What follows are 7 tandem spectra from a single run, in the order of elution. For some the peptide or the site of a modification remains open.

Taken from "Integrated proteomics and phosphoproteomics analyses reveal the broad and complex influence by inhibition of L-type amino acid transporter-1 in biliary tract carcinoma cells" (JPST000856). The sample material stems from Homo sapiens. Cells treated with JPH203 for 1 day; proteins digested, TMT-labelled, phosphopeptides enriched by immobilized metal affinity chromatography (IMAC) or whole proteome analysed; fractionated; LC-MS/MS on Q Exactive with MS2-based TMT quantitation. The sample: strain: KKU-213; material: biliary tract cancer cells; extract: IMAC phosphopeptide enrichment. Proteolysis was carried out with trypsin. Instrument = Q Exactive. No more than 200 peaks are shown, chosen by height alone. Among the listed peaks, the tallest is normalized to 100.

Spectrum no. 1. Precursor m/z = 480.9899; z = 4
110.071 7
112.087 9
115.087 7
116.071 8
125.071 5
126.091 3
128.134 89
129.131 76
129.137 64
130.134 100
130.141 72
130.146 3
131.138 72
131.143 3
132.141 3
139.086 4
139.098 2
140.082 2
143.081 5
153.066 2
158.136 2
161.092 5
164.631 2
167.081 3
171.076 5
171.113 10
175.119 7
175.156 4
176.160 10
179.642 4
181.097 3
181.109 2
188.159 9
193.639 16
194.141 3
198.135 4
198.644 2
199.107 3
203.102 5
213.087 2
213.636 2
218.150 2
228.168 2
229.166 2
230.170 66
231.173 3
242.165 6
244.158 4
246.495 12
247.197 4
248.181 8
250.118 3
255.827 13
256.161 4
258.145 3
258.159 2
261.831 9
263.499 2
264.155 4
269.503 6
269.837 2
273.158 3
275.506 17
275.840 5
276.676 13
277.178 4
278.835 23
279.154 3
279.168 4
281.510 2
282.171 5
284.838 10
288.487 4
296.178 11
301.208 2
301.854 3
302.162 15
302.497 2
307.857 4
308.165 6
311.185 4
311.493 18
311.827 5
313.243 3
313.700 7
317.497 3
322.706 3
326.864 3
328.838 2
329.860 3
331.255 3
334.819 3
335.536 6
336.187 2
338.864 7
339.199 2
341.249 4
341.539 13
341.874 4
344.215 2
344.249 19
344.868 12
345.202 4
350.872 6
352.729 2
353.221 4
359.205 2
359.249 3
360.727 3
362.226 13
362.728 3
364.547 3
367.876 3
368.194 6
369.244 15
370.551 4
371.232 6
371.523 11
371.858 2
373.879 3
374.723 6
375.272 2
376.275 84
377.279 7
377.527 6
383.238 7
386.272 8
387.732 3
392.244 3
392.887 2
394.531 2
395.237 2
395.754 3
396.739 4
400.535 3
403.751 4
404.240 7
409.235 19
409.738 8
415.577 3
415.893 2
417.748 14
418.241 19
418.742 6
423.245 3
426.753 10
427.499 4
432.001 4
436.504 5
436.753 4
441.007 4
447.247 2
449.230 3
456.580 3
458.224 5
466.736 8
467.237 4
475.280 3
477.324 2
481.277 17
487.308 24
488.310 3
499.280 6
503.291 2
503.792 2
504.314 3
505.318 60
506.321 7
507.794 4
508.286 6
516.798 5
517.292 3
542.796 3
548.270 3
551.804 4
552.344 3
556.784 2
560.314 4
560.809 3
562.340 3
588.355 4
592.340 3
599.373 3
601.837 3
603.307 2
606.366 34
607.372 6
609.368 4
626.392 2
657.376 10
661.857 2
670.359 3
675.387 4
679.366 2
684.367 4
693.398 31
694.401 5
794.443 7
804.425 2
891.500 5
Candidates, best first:
1) (+229.16)-RPS(+79.97)GRS(+79.97)PTSTEK(+229.16): 85%
2) (+229.16)-RPS(+79.97)GRSPTS(+79.97)TEK(+229.16): 5%
These differ only in where the modification sits.
Share of listed intensity explained: 53%
Fragment assignments under the best match: Imm-R-NH3 112.09; reporter ion 128.13; reporter ion 129.13; reporter ion 129.14; reporter ion 130.13; reporter ion 130.14; reporter ion 130.15; reporter ion 131.14; reporter ion 131.14; reporter ion iso1 132.14; b1^2 193.64; b1^2 iso1 194.14; tag ion 230.17; tag ion iso1 231.17; b2^2 242.17; y2-H2O^2 244.16; b3-H3PO4^2 276.68; b3-H3PO4^2 iso1 277.18; b5^3 288.49; y1-NH3 359.25; y1 376.28; y1 iso1 377.28; b5-H3PO4^2 383.24; b1 386.27; b6-H3PO4^2 466.74; b6-H3PO4^2 iso1 467.24; y2-H2O 487.31; y2-H2O iso1 488.31; y2 505.32; y2 iso1 506.32; b3-H3PO4 552.34; y3-H2O 588.36; y3 606.37; y3 iso1 607.37; b4-H3PO4 609.37; y4-H2O 675.39; y4 693.40; y4 iso1 694.40; y5 794.44; y6 891.50

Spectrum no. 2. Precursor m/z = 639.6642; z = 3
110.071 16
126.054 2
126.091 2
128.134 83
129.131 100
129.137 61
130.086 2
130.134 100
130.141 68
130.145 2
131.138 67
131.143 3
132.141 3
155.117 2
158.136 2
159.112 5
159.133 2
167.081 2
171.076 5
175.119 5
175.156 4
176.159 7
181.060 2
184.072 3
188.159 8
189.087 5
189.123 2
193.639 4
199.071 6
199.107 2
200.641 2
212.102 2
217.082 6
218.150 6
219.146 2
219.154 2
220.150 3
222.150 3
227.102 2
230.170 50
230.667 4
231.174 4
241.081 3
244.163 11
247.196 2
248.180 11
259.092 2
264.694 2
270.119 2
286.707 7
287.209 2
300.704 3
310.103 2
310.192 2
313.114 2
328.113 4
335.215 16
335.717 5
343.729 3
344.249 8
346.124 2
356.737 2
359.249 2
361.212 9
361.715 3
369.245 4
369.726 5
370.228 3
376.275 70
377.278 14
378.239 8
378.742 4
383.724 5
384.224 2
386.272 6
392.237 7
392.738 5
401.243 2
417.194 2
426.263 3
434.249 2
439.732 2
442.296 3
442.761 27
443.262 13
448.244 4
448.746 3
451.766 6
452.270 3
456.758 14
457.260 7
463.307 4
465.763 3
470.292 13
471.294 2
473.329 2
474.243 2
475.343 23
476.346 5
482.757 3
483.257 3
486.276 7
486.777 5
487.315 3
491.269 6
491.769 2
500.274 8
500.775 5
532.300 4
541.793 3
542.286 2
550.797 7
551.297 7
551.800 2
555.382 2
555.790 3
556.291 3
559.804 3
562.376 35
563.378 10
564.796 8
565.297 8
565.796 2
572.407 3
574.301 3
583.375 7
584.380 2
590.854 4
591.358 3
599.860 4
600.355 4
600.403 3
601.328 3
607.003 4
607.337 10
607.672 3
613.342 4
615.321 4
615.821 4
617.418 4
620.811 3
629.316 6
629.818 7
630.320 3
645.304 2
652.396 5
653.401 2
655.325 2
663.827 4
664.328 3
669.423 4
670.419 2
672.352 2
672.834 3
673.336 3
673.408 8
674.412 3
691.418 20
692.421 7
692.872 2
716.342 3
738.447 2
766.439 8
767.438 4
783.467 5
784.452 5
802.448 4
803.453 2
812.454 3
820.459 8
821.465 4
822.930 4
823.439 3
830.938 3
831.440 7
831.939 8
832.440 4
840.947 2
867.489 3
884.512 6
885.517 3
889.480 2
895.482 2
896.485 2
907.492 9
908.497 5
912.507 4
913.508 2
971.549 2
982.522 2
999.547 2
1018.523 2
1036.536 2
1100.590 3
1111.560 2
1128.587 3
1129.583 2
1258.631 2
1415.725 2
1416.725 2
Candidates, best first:
1) (+229.16)-RTLS(+79.97)NESEESVK(+229.16): 99%
Share of listed intensity explained: 67%
Fragment assignments: reporter ion 128.13; reporter ion 129.13; reporter ion 129.14; reporter ion 130.13; reporter ion 130.14; reporter ion 130.15; reporter ion 131.14; reporter ion 131.14; reporter ion iso1 132.14; int. ES-CO 189.09; b1^2 193.64; int. ES-H2O 199.07; int. ES 217.08; tag ion 230.17; tag ion iso1 231.17; int. EE-H2O 241.08; b2^2 244.16; int. EE 259.09; b3^2 300.70; int. ESE-H2O 328.11; b4-H3PO4^2 335.22; b4-H3PO4^2 iso1 335.72; int. ESE 346.12; y1-NH3 359.25; y1 376.28; y1 iso1 377.28; b1 386.27; b5-H3PO4^2 392.24; b5-H3PO4^2 iso1 392.74; b6-H3PO4^2 456.76; b6-H3PO4^2 iso1 457.26; b2-NH3 470.29; b2-NH3 iso1 471.29; y2 475.34; y2 iso1 476.35; b2 487.32; b7-H3PO4^2 500.27; b7-H3PO4^2 iso1 500.78; y3 562.38; y3 iso1 563.38; b8-H3PO4^2 564.80; b8-H3PO4^2 iso1 565.30; b8-H3PO4^2 iso2 565.80; a3 572.41; b3-NH3 583.38; b3-NH3 iso1 584.38; b3 600.40; p-H3PO4^3 607.00; b9-H3PO4^2 629.32; b9-H3PO4^2 iso1 629.82; b9-H3PO4^2 iso2 630.32; b4-H3PO4 669.42; b10-H3PO4^2 672.83; b10-H3PO4^2 iso1 673.34; y4-H2O 673.41; y4-H2O iso1 674.41; y4 691.42; y4 iso1 692.42; b5-H3PO4 783.47; y5-H2O 802.45; y5-H2O iso1 803.45; y5 820.46; y5 iso1 821.47; y6-H2O 889.48; y6 907.49; y6 iso1 908.50; b6-H3PO4 912.51; b6-H3PO4 iso1 913.51; b7-H3PO4 999.55; y7-H2O 1018.52; y7 1036.54; b8-H3PO4 1128.59; b8-H3PO4 iso1 1129.58

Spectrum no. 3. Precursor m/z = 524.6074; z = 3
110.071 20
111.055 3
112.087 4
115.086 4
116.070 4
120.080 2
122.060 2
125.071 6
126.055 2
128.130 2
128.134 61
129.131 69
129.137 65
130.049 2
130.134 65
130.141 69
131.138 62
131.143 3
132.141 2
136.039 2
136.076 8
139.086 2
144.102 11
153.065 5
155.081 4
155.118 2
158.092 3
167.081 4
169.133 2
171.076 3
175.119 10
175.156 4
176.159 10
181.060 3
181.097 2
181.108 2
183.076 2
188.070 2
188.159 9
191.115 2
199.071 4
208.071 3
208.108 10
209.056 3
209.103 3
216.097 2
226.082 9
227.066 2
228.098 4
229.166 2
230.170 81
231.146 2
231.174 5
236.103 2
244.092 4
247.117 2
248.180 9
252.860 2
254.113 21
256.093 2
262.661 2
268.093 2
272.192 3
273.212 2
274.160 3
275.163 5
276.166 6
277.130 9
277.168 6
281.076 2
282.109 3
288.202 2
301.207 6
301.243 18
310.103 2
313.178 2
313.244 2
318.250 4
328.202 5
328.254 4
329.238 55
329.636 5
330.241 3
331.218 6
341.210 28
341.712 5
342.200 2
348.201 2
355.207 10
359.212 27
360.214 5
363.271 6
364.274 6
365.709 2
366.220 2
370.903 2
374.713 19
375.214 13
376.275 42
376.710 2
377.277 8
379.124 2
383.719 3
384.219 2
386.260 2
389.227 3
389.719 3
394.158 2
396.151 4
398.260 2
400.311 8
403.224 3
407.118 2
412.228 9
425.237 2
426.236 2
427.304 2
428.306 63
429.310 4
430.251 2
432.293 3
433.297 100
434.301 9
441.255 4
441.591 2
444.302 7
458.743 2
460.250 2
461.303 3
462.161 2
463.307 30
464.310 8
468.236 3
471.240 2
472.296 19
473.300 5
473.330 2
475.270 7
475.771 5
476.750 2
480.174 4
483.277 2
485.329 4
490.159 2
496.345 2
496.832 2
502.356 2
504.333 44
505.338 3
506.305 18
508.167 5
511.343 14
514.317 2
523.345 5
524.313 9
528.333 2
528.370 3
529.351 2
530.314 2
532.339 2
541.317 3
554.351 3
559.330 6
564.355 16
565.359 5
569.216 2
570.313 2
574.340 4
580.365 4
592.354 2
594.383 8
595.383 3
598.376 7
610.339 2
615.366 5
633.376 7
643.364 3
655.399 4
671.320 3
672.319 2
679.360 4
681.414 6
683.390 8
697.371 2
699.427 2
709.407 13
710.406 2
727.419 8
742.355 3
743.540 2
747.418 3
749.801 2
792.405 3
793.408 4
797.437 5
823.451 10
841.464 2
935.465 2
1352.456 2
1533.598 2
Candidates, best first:
1) (+229.16)-VVT(+79.97)SENEAGK(+229.16): 70%
2) (+229.16)-VVTS(+79.97)ENEAGK(+229.16): 25%
These differ only in where the modification sits.
Fragment assignments under the best match: reporter ion 128.13; reporter ion 128.13; reporter ion 129.13; reporter ion 129.14; reporter ion 130.13; reporter ion 130.14; reporter ion 131.14; reporter ion 131.14; reporter ion iso1 132.14; tag ion 230.17; tag ion iso1 231.17; a1 301.24; b1 329.24; b1 iso1 330.24; y1 376.28; y1 iso1 377.28; a2 400.31; b2 428.31; b2 iso1 429.31; y2 433.30; y2 iso1 434.30; y3 504.33; y3 iso1 505.34; b3-H3PO4 511.34; b4-H3PO4 598.38; y4-H2O 615.37; y4 633.38; b5-H3PO4 727.42; y5 747.42; b6-H3PO4 841.46

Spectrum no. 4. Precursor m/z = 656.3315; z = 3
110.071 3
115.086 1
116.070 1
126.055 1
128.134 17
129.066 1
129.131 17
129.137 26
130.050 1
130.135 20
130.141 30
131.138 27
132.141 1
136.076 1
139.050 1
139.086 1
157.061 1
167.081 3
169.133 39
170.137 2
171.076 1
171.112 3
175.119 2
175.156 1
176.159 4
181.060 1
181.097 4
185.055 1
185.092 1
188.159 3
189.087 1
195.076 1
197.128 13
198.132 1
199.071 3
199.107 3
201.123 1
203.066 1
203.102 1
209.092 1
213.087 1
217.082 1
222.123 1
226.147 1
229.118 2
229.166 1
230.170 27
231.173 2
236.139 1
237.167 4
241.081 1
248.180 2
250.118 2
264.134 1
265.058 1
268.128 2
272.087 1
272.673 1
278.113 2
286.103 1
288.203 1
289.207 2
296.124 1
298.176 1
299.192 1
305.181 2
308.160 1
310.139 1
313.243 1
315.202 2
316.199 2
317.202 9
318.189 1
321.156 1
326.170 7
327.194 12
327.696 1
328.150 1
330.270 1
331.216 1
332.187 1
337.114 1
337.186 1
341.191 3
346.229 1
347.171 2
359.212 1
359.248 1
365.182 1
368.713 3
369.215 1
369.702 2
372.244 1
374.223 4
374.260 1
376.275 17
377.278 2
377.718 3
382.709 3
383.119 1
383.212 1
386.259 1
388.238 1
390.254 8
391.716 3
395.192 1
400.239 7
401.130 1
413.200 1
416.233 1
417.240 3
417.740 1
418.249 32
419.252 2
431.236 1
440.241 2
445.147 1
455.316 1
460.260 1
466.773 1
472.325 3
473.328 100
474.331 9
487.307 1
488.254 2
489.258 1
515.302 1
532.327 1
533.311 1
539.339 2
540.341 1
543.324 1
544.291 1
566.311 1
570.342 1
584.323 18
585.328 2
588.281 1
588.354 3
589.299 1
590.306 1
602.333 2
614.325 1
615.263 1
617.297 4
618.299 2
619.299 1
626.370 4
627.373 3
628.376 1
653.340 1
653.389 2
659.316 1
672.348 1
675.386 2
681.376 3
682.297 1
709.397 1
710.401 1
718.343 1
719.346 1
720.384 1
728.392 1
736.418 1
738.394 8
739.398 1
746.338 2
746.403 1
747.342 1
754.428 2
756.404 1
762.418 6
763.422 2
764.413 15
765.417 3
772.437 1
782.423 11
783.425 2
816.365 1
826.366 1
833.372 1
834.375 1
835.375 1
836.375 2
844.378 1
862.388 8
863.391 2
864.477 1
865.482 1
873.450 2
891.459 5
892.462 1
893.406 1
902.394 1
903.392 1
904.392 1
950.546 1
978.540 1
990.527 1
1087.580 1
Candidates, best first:
1) (+229.16)-STPS(+79.97)PTPVESSDPK(+229.16): 85%
2) (+229.16)-STPSPT(+79.97)PVESSDPK(+229.16): 15%
These differ only in where the modification sits.
Share of listed intensity explained: 71%
Fragment assignments under the best match: reporter ion 128.13; reporter ion 129.13; reporter ion 129.14; reporter ion 130.14; reporter ion 130.14; reporter ion 131.14; reporter ion iso1 132.14; int. PV-CO 169.13; int. PV-CO iso1 170.14; int. TP-CO 171.11; int. TP-H2O 181.10; int. SD-H2O 185.06; int. DP-CO 185.09; int. ES-CO 189.09; int. PV 197.13; int. PV iso1 198.13; int. ES-H2O 199.07; int. TP 199.11; int. VE-CO 201.12; int. SD 203.07; int. DP 213.09; int. ES 217.08; int. VE 229.12; tag ion 230.17; tag ion iso1 231.17; y2^2 237.17; int. PS(+79.97) 265.06; a1 289.21; int. TPV 298.18; int. PVE-H2O 308.16; b1 317.20; int. PVE 326.17; y1-NH3 359.25; y1 376.28; y1 iso1 377.28; a2 390.25; b2-H2O 400.24; int. PVES 413.20; b2 418.25; b2 iso1 419.25; y2-H2O 455.32; y2 473.33; y2 iso1 474.33; a3 487.31; b3 515.30; y8^2 544.29; y3-H2O 570.34; b4-H3PO4 584.32; b4-H3PO4 iso1 585.33; y3 588.35; int. PVESSD 615.26; y4 675.39; b5-H3PO4 681.38; b4 682.30; y5 762.42; y5 iso1 763.42; b6-H3PO4 782.42; b6-H3PO4 iso1 783.43; b6-H2O 862.39; b6-H2O iso1 863.39; y6-H2O 873.45; y6 891.46; y6 iso1 892.46; b8-H3PO4 978.54; y7 990.53; y8 1087.58

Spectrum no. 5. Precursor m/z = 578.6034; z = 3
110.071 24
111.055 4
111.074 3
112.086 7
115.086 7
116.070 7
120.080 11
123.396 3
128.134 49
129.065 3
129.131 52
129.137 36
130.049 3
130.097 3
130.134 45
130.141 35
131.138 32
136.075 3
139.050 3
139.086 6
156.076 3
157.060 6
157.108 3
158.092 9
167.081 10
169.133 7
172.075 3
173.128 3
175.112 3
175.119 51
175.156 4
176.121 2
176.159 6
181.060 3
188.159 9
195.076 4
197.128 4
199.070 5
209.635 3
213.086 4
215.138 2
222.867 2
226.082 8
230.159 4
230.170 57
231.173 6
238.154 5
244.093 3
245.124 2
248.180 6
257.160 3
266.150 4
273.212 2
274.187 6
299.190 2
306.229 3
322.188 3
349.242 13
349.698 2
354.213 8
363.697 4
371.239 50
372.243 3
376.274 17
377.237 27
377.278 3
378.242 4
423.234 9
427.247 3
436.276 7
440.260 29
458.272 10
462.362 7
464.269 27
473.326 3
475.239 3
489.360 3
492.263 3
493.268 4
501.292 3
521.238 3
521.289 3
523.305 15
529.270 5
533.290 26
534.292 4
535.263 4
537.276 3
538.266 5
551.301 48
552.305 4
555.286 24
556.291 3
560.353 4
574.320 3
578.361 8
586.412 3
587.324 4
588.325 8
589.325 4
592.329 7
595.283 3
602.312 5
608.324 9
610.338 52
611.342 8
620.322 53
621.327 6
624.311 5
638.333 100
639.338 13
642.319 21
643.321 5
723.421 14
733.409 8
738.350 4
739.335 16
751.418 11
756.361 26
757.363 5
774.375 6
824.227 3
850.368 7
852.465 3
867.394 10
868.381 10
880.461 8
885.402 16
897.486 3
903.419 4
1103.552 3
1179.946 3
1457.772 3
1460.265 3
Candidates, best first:
1) (+229.16)-FSSSIENSDS(+79.97)PVR: 90%
2) (+229.16)-FSSSIENS(+79.97)DSPVR: 10%
These differ only in where the modification sits.
Share of listed intensity explained: 73%
Fragment assignments under the best match: Imm-R-NH3 112.09; Imm-F 120.08; reporter ion 128.13; reporter ion 129.13; reporter ion 129.14; reporter ion 130.13; reporter ion 130.14; reporter ion 131.14; y1-H2O 157.11; y1-NH3 158.09; int. PV-CO 169.13; y1 175.12; y1 iso1 176.12; int. PV 197.13; int. EN-H2O 226.08; tag ion 230.17; tag ion iso1 231.17; int. EN 244.09; y2-NH3 257.16; y2 274.19; a1 349.24; y3-NH3 354.21; y3 371.24; y3 iso1 372.24; b1 377.24; b1 iso1 378.24; a2 436.28; y4-H3PO4 440.26; b2 464.27; a3 523.31; b3-H2O 533.29; b3-H2O iso1 534.29; b3 551.30; b3 iso1 552.31; y5-H3PO4 555.29; y5-H3PO4 iso1 556.29; a4 610.34; a4 iso1 611.34; b4-H2O 620.32; b4-H2O iso1 621.33; b4 638.33; b4 iso1 639.34; y6-H3PO4 642.32; y6-H3PO4 iso1 643.32; a5 723.42; b5-H2O 733.41; b5 751.42; y7-H3PO4 756.36; y7-H3PO4 iso1 757.36; a6 852.47; p^2 867.39; b6 880.46; y8-H3PO4 885.40

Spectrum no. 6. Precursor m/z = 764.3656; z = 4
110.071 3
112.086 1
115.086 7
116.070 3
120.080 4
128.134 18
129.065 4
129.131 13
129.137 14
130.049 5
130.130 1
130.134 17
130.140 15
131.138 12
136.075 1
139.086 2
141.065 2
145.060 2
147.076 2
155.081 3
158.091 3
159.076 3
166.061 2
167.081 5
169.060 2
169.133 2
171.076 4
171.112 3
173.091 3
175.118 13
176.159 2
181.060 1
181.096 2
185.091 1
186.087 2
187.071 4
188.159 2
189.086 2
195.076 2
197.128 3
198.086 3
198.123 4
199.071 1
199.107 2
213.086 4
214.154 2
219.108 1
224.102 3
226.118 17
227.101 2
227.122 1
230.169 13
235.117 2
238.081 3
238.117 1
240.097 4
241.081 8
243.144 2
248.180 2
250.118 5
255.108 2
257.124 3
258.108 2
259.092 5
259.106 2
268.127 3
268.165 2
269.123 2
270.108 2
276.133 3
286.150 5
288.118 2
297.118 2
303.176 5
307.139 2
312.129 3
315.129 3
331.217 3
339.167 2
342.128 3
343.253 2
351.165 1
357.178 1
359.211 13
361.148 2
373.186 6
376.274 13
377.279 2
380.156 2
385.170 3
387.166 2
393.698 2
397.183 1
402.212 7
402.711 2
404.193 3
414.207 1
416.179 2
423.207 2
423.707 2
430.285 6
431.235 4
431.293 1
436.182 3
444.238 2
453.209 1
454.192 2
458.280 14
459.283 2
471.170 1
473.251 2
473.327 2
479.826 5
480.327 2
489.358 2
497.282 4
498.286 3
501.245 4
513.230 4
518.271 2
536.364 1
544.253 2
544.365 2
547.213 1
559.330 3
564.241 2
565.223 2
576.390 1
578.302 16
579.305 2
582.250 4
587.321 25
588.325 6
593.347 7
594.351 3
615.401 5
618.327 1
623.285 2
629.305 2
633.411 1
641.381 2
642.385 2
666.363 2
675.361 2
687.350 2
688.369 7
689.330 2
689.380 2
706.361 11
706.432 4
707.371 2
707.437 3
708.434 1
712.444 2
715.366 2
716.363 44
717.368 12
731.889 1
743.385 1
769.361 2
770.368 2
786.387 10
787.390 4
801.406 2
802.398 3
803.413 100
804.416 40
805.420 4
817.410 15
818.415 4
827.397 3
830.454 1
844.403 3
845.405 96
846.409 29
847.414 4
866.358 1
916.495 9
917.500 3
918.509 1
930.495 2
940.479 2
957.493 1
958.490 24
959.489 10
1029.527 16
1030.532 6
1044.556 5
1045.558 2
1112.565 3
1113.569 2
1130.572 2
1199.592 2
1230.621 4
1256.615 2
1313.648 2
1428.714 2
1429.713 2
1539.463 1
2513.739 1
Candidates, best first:
1) (+229.16)-EVEEELATSGGQS(+79.97)PTGEQIPQFQQR: 75%
2) (+229.16)-EVEEELATS(+79.97)GGQSPTGEQIPQFQQR: 20%
These differ only in where the modification sits.
Fragment assignments under the best match: Imm-R-NH3 112.09; Imm-F 120.08; reporter ion 128.13; reporter ion 129.13; reporter ion 129.14; reporter ion 130.13; reporter ion 130.13; reporter ion 130.14; reporter ion 131.14; int. TG-H2O 141.07; int. SG 145.06; int. AT-H2O 155.08; y1-NH3 158.09; int. TG 159.08; int. GE-H2O 169.06; int. TS-H2O 171.08; int. PT-CO 171.11; int. AT 173.09; y1 175.12; int. PT-H2O 181.10; int. GQ 186.09; int. GE 187.07; int. TS 189.09; int. PQ-CO 198.12; int. PT 199.11; int. PQ 226.12; int. PQ iso1 227.12; tag ion 230.17; int. EQ-H2O 240.10; int. EE-H2O 241.08; int. QQ 257.12; int. EQ 258.11; int. EE 259.09; int. TGE-H2O 270.11; int. QF 276.13; y2-NH3 286.15; int. TGE 288.12; int. GEQ-H2O 297.12; y2 303.18; int. GEQ 315.13; a1 331.22; b1 359.21; int. PQF 373.19; int. PTGE 385.17; y6-NH3^2 393.70; y6^2 402.21; y6^2 iso1 402.71; int. QFQ 404.19; y3-NH3 414.21; int. TGEQ 416.18; a2 430.29; y3 431.24; b2 458.28; b2 iso1 459.28; int. PQFQ 501.25; int. PTGEQ 513.23; a3 559.33; y4 578.30; y4 iso1 579.31; b3 587.32; b3 iso1 588.33; int. PQFQQ 629.31; a4 688.37; y5-NH3 689.33; y5 706.36; b4 716.36; b4 iso1 717.37; y6-NH3 786.39; y6-NH3 iso1 787.39; y6 803.41; y6 iso1 804.42; y6 iso2 805.42; a5 817.41; a5 iso1 818.42; b5-H2O 827.40; b5 845.41; b5 iso1 846.41; b5 iso2 847.41; y7 916.50; y7 iso1 917.50; y7 iso2 918.51; a6 930.50; b6-H2O 940.48; b6 958.49; b6 iso1 959.49; b7 1029.53; b7 iso1 1030.53; y8 1044.56; y8 iso1 1045.56; b8-H2O 1112.57; b8-H2O iso1 1113.57; b8 1130.57; b9-H2O 1199.59; y10 1230.62; b10-H2O 1256.62; b11-H2O 1313.65; y12 1428.71; y12 iso1 1429.71

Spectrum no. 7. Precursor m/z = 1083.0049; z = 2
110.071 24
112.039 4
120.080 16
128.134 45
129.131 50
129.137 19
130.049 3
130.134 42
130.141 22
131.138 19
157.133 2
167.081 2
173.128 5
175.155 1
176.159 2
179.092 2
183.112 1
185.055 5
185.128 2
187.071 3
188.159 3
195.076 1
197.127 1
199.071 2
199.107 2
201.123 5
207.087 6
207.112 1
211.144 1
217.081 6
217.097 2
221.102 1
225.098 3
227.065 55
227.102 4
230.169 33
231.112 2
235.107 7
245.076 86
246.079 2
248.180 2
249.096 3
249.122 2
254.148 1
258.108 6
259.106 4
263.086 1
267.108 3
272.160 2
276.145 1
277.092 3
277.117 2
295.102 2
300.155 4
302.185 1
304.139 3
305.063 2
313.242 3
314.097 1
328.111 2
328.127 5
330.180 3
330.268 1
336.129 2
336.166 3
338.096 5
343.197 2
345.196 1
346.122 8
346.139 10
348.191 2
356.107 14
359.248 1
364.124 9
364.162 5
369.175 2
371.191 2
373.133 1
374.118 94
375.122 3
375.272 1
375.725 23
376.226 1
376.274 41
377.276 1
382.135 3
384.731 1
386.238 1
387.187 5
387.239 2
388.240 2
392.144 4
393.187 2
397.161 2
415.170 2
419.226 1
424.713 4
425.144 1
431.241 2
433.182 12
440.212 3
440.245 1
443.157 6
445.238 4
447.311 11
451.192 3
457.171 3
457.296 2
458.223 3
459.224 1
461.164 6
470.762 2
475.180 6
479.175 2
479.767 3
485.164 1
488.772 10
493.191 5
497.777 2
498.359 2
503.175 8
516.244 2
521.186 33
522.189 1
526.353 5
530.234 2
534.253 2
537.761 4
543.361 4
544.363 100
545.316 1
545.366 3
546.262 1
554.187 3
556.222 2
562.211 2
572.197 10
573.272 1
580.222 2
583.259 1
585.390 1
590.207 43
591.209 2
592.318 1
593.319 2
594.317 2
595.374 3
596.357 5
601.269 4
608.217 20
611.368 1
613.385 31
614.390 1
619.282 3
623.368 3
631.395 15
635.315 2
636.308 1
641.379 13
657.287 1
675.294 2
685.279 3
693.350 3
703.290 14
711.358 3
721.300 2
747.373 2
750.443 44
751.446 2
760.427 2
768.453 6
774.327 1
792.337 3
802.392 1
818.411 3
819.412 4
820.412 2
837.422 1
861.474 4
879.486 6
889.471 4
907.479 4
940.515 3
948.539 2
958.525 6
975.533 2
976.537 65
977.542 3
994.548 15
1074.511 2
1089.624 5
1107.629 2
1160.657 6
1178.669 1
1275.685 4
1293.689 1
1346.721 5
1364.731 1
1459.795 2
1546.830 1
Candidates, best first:
1) (+42.01)-SDEFSLADALPEHS(+79.97)PAK(+229.16): 99%
Share of listed intensity explained: 74%
Fragment assignments: Imm-H 110.07; Imm-F 120.08; reporter ion 128.13; reporter ion 129.13; reporter ion 129.14; reporter ion 130.13; reporter ion 130.14; reporter ion 131.14; int. LA-CO 157.13; int. SL-CO 173.13; int. SL-H2O 183.11; int. LA 185.13; int. AD 187.07; int. PE-CO 199.11; int. SL 201.12; int. FS-CO 207.11; int. LP 211.14; a2 217.08; int. FS-H2O 217.10; b2-H2O 227.07; int. PE 227.10; tag ion 230.17; int. FS 235.11; b2 245.08; b2 iso1 246.08; int. EH-H2O 249.10; int. EF-CO 249.12; int. SLA-H2O 254.15; int. ADA 258.11; int. EF-H2O 259.11; int. EH 267.11; int. SLA 272.16; int. EF 277.12; int. LAD 300.16; int. HS(+79.97) 305.06; int. FSL-H2O 330.18; a3 346.12; int. FSL 348.19; b3-H2O 356.11; y1-NH3 359.25; int. PEH 364.16; int. LADA 371.19; b3 374.12; b3 iso1 375.12; y1 376.27; y1 iso1 377.28; int. SLAD 387.19; int. DEF 392.14; int. FSLA 419.23; y2 447.31; int. DEFS 479.18; a4 493.19; b4-H2O 503.18; b4 521.19; b4 iso1 522.19; y3-H2O 526.35; y3 544.36; y8-H3PO4^2 545.32; y3 iso1 545.37; a5 580.22; b5-H2O 590.21; b5-H2O iso1 591.21; b5 608.22; y4-H3PO4 613.39; y4-H3PO4 iso1 614.39; y4-H2O 693.35; b6-H2O 703.29; y4 711.36; b6 721.30; y5-H3PO4 750.44; y5-H3PO4 iso1 751.45; b7-H2O 774.33; b7 792.34; y6-H3PO4 879.49; y7-H3PO4 976.54; y7-H3PO4 iso1 977.54; y7 1074.51; y8-H3PO4 1089.62; y9-H3PO4 1160.66; y10-H3PO4 1275.69; y11-H3PO4 1346.72; y12-H3PO4 1459.80; y13-H3PO4 1546.83